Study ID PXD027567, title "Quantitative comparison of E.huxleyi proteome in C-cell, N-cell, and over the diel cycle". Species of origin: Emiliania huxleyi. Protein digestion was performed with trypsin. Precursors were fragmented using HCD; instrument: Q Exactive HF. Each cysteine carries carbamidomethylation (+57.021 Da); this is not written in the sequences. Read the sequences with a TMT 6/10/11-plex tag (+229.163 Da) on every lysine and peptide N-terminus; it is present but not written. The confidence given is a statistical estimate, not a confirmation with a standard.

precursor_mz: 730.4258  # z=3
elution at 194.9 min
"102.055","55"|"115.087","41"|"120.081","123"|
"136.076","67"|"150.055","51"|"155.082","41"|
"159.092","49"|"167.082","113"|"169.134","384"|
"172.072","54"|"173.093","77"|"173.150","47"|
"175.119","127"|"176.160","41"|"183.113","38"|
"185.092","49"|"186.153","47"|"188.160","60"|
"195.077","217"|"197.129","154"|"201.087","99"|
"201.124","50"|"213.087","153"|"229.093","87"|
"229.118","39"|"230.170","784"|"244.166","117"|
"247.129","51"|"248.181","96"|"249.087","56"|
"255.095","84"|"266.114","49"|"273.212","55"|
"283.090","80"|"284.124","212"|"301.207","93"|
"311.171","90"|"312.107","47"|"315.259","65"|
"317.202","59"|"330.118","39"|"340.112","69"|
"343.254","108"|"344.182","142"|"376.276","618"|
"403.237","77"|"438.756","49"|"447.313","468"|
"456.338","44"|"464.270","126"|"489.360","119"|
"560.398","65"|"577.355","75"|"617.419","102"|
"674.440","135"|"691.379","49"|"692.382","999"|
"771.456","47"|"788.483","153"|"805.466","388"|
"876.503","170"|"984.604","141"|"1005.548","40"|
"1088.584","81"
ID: AYIDIAETVPVNGGLAK
Confidence: 99%
Mods: only the fixed ones; Formula: C94[13C]8H167N21[15N]2O29; Theoretical neutral mass: 2188.2509 Da; Matched intensity: 67%; Backbone bonds with an ion: 14 of 16; Measured neutral mass: 2188.256 Da
Identified fragments: {"imm E": 102.06, "imm Y": 136.08, "internal VP-CO": 169.13, "internal NG": 172.07, "internal AE-CO": 173.09, "internal TV-H2O": 183.11, "internal VP": 197.13, "internal AE": 201.09, "internal TV": 201.12, "internal NGG": 229.09, "internal ID": 229.12, "cleaved tag": 230.17, "a_1": 273.21, "b_1": 301.21, "internal PVN": 311.17, "y_1": 376.28, "y_2": 447.31, "b_2": 464.27, "y_3": 560.40, "b_3": 577.36, "y_4": 617.42, "y_5": 674.44, "b_4": 692.38, "y_6-NH3": 771.46, "y_6": 788.48, "b_5": 805.47, "b_6": 876.50, "y_8": 984.60, "b_7": 1005.55, "b_8-H2O": 1088.58}